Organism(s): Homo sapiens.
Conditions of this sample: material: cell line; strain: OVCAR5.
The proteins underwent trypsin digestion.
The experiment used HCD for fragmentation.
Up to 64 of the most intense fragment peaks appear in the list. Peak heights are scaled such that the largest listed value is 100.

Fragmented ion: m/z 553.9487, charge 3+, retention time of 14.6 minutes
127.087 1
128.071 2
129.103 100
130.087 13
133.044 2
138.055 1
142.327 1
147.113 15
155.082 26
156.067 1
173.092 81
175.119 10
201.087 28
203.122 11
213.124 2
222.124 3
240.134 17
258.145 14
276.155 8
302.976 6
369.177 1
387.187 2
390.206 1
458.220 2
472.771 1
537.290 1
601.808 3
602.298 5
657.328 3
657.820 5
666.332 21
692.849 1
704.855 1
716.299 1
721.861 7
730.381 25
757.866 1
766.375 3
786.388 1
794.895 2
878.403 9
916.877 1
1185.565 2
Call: AEKEEENRRLEEK (0.99)
Mods: none | Intensity explained: 76% | Bond coverage: 8 of 12 | Residues the ladder does not order: N7-E11
Peak identities:
127.087 1 unassigned
128.071 2 unassigned
129.103 100 y(1)-H2O
130.087 13 y(1)-NH3
133.044 2 unassigned
138.055 1 unassigned
142.327 1 unassigned
147.113 15 y(1)
155.082 26 unassigned
156.067 1 unassigned
173.092 81 a(2)
175.119 10 unassigned
201.087 28 b(2)
203.122 11 unassigned
213.124 2 unassigned
222.124 3 unassigned
240.134 17 unassigned
258.145 14 y(2)-H2O
276.155 8 y(2)
302.976 6 unassigned
369.177 1 unassigned
387.187 2 y(3)-H2O
390.206 1 unassigned
458.220 2 b(4)
472.771 1 y(7)++
537.290 1 y(8)++
601.808 3 y(9)++
602.298 5 unassigned
657.328 3 y(10)-H2O++
657.820 5 y(10)-NH3++
666.332 21 y(10)++
692.849 1 b(11)++
704.855 1 unassigned
716.299 1 b(6)
721.861 7 y(11)-NH3++
730.381 25 y(11)++
757.866 1 unassigned
766.375 3 unassigned
786.388 1 y(12)-NH3++
794.895 2 y(12)++
878.403 9 unassigned
916.877 1 unassigned
1185.565 2 y(9)-NH3